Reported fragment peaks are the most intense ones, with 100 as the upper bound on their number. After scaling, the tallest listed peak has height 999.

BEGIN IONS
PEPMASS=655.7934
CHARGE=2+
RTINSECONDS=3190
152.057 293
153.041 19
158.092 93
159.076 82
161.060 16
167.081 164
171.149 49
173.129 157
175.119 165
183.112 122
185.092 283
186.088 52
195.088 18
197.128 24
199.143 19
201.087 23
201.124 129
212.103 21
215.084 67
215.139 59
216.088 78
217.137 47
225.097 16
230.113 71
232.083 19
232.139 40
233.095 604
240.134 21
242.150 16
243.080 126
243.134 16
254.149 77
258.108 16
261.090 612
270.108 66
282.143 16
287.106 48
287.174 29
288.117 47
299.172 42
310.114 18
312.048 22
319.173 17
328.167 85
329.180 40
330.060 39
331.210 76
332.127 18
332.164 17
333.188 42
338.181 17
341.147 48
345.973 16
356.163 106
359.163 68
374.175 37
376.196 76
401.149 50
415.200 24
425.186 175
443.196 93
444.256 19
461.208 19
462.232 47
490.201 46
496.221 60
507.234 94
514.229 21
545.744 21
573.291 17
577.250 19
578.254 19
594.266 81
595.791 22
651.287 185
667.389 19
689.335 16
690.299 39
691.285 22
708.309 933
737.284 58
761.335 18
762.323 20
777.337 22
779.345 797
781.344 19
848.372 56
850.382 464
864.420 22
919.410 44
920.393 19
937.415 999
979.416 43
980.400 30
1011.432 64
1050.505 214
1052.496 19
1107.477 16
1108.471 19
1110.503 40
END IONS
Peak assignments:
| m/z | ion |
|---|---|
| 175.119 | y1 |
| 232.139 | y2 |
| 319.173 | y3 |
| 376.196 | y4 |
| 507.234 | y5 |
| 594.266 | y6 |
| 651.287 | y7 |
| 708.309 | y8 |
| 779.345 | y9 |
| 850.382 | y10 |
| 937.415 | y11 |
| 1050.505 | y12 |
| 261.090 | b2 |
| 374.175 | b3 |
| 461.208 | b4 |
| 158.092 | y1-NH3 |
| 359.163 | y4-NH3 |
| 690.299 | y8-H2O |
| 691.285 | y8-NH3 |
| 761.335 | y9-H2O |
| 762.323 | y9-NH3 |
| 919.410 | y11-H2O |
| 920.393 | y11-NH3 |
| 243.080 | b2-H2O |
| 356.163 | b3-H2O |
| 443.196 | b4-H2O |
| 514.229 | b5-H2O |
| 233.095 | a2 |
| 159.076 | int. SA |
| 186.088 | int. AGG |
| 212.103 | int. SAA-H2O |
| 230.113 | int. SAA |
| 332.164 | int. MIS |
Top candidate: EMISAAGGSMGSGR
Posterior probability: 0.99
Elemental formula: C50H87N17O20S2
Monoisotopic mass: 1309.5755 Da
Precursor mass error: -2.5 ppm
Share of listed intensity explained: 65%
Bonds covered: 12 of 13
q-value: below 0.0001
Protein's organism: Ruegeria pomeroyi
Stretches of unproven order: E1-M2
Likely co-fragmented peptide: SLQEIC(cam)DEGTR/2 at m/z 654.30, with b2 201.124, b3 329.180, y3 333.188, y4 462.232, y6 737.284, y8 979.416, y9 1107.477

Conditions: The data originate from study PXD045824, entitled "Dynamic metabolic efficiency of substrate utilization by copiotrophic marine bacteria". Species in the dataset: Alteromonas macleodii and Ruegeria pomeroyi DSS-3. Sample details: strain: DSS-3; material: cells; medium: glucose + acetate. Protein cleavage by trypsin. The instrument used was Orbitrap Fusion.